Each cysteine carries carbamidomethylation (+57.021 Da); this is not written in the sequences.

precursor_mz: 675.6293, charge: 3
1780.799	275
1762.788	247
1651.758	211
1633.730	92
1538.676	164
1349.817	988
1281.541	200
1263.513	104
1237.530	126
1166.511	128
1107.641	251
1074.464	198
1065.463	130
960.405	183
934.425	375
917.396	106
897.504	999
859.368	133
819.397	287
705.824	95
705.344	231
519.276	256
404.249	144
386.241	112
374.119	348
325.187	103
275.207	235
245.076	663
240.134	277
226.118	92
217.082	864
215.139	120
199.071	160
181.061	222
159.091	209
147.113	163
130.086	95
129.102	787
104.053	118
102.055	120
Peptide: DEELEKDTMDNWDEKK - near certain, 99%
Error: -1.0 ppm
Cleavages seen: 12 of 15
Fragment assignments: 147.11 [y_1], 275.21 [y_2], 404.25 [y_3], 519.28 [y_4], 819.40 [y_6], 934.43 [y_7], 1065.46 [y_8], 1166.51 [y_9], 1281.54 [y_10], 1538.68 [y_12], 1651.76 [y_13], 1780.80 [y_14], 245.08 [b_2], 374.12 [b_3], 859.37 [b_7], 960.41 [b_8], 129.10 [y_1-H2O], 130.09 [y_1-NH3], 386.24 [y_3-H2O], 917.40 [y_7-NH3], 1762.79 [y_14-H2O], 217.08 [a_2], 102.06 [immonium E], 104.05 [immonium M], 159.09 [immonium W]

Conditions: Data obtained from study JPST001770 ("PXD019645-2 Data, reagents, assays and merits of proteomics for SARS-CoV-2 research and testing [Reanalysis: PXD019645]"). Protein digestion was performed with trypsin. Instrument: Orbitrap Fusion Lumos.